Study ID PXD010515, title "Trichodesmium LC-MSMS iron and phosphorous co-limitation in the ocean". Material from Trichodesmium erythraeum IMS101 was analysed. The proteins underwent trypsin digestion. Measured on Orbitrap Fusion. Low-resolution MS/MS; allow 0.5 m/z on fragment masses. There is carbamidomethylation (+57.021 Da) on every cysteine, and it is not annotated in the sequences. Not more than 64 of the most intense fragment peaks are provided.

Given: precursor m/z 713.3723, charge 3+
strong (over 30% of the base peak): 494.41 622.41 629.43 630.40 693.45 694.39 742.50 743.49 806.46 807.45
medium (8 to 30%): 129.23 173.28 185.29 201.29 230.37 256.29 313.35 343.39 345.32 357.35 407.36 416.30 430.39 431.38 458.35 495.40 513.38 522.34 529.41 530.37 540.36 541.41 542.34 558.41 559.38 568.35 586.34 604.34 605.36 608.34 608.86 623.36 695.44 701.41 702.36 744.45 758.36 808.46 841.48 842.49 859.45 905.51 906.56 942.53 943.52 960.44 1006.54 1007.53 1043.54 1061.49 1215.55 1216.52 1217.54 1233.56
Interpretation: TKDIAGDGTTTATVLAQSM(+15.99)IK
Estimated confidence: secure, 99%
Mods: oxidation on M19; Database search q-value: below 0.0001; Source protein: Chaperonin GroEL 1 (groEL1, Q119S1); Position in protein: 80-100; Organism: Trichodesmium erythraeum; Stretches of unproven order: T1-K2, M19-K21
Interpreted peaks: 129.23: y1-H2O | 173.28: b3^2 | 230.37: b2 | 345.32: b3 | 407.36: y3 | 430.39: b9^2 or a4 | 458.35: b4 | 494.41: y4 | 495.40: y4 13C | 522.34: b11-H2O^2 | 529.41: b5 | 530.37: b5 13C | 568.35: b6-H2O | 586.34: b6 | 604.34: y5-H2O | 605.36: y5-NH3 | 622.41: y5 | 623.36: y5 13C | 693.45: y6 | 694.39: y6 13C | 701.41: b7 | 702.36: b7 13C | 758.36: b8 | 806.46: y7 | 807.45: y7 13C | 859.45: b9 | 905.51: y8 | 942.53: b10-H2O | 943.52: b10-H2O 13C | 960.44: b10 | 1006.54: y9 | 1043.54: b11-H2O | 1061.49: b11 | 1233.56: b13